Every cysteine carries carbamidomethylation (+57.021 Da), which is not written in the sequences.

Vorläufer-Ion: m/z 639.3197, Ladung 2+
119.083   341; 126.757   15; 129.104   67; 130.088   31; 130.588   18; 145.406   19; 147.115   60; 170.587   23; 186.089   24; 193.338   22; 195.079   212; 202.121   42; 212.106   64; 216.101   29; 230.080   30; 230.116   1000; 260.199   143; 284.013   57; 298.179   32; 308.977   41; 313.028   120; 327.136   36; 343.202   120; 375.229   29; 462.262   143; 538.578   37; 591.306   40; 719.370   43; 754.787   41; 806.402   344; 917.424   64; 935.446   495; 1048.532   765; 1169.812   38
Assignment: TQIQ(+0.98)SQESDLK
Assignment confidence: 99%
Close rivals: none
Molecular formula: C52H88N14O23
Mass error: +8.0 ppm
Intensity explained: 76%
Bond coverage: 9 of 10
Taxon: Homo sapiens
Precursor neutral mass: 1276.625 Da
Matched peaks:
119.083   341 "?"; 126.757   15 "?"; 129.104   67 "y1-H2O"; 130.088   31 "y1-NH3"; 130.588   18 "?"; 145.406   19 "?"; 147.115   60 "y1"; 170.587   23 "?"; 186.089   24 "?"; 193.338   22 "?"; 195.079   212 "?"; 202.121   42 "a2"; 212.106   64 "b2-H2O"; 216.101   29 "internal-SQ"; 230.080   30 "?"; 230.116   1000 "b2"; 260.199   143 "y2"; 284.013   57 "?"; 298.179   32 "?"; 308.977   41 "?"; 313.028   120 "?"; 327.136   36 "?"; 343.202   120 "b3"; 375.229   29 "y3"; 462.262   143 "y4"; 538.578   37 "?"; 591.306   40 "y5"; 719.370   43 "y6"; 754.787   41 "?"; 806.402   344 "y7"; 917.424   64 "y8-H2O"; 935.446   495 "y8"; 1048.532   765 "y9"; 1169.812   38 "?"

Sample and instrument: The sample is from Homo sapiens. Enzyme: trypsin. Spectra were acquired by HCD fragmentation.